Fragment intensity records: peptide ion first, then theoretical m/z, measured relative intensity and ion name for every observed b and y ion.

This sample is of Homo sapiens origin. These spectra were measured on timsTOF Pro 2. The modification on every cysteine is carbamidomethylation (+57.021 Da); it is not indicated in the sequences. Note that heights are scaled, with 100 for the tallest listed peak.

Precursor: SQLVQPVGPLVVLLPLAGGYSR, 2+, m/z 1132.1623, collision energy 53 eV
mass=329.18;height=47 b3 | mass=428.25;height=100 b4 | mass=482.24;height=98 y4 | mass=556.31;height=62 b5 | mass=752.43;height=62 b7 | mass=809.45;height=57 b8 | mass=820.43;height=53 y8 | mass=933.52;height=38 y9 | mass=1145.67;height=42 y11 | mass=1330.81;height=24 b13
mass=1511.89;height=40 y15

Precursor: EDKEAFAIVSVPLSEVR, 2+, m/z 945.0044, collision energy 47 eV
mass=373.17;height=71 b3 | mass=502.21;height=39 b4 | mass=700.40;height=51 y6 | mass=791.36;height=72 b7 | mass=799.47;height=44 y7 | mass=886.50;height=72 y8 | mass=904.44;height=100 b8 | mass=985.57;height=56 y9 | mass=1003.51;height=35 b9 | mass=1098.65;height=86 y10
mass=1169.69;height=58 y11

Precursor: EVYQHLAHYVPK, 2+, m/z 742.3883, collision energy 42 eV
mass=244.17;height=65 y2 | mass=520.24;height=100 b4 | mass=643.36;height=54 y5 | mass=657.30;height=69 b5 | mass=714.39;height=53 y6 | mass=770.38;height=49 b6 | mass=827.48;height=60 y7 | mass=841.42;height=94 b7 | mass=964.54;height=40 y8 | mass=978.48;height=58 b8
mass=1092.59;height=99 y9 | mass=1141.54;height=39 b9 | mass=1240.61;height=8 b10

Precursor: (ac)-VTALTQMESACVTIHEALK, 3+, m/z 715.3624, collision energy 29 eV
mass=243.13;height=48 b2 | mass=314.17;height=52 b3 | mass=427.26;height=48 b4 | mass=859.42;height=50 y15(2+) | mass=915.96;height=50 y16(2+) | mass=916.44;height=26 b8 | mass=942.95;height=36 b17(2+) | mass=951.48;height=100 y17(2+) | mass=999.49;height=38 b18(2+)